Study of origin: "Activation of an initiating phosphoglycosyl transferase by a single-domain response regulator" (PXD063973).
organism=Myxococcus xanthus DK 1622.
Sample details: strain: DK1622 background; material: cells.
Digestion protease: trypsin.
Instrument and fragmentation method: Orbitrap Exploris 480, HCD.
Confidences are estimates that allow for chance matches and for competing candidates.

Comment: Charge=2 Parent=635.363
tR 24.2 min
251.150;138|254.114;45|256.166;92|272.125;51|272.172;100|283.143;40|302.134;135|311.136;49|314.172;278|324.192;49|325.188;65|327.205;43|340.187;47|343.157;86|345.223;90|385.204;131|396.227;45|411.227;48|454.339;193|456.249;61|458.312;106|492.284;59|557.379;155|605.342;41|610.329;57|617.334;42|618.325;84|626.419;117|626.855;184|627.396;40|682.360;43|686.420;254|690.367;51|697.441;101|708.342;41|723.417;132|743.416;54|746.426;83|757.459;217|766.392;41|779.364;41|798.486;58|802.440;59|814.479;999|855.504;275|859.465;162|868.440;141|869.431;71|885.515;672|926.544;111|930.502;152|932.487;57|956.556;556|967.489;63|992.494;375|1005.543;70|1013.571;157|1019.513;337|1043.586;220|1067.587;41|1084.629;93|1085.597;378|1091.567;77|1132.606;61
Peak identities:
mz,ion
254.114,internal EAA-H2O
272.125,internal EAA
314.172,b3
345.223,y3
385.204,b4
456.249,b5
458.312,y4
557.379,y5
626.855,prec-NH3++
686.420,y6
757.459,y7
814.479,y8
885.515,y9
956.556,y10
1067.587,y11-H2O
1085.597,y11
Shortlist:
* ALEAAGAEVLVAR	0.99
Modifications: none; Formula: C55H96N16O18; Calculated mass: 1268.7089 Da; Protein: Polyketide synthase type I (MXAN_3620, Q1D6B6); Position in protein: 1188-1200
Likely interfering peptide: ALASAGTAGALLPR, 2+, precursor 634.87. Ions: b3 256.166, y2 272.172, y7 697.441, y8 798.486, y9 855.504, y10 926.544, y11 1013.571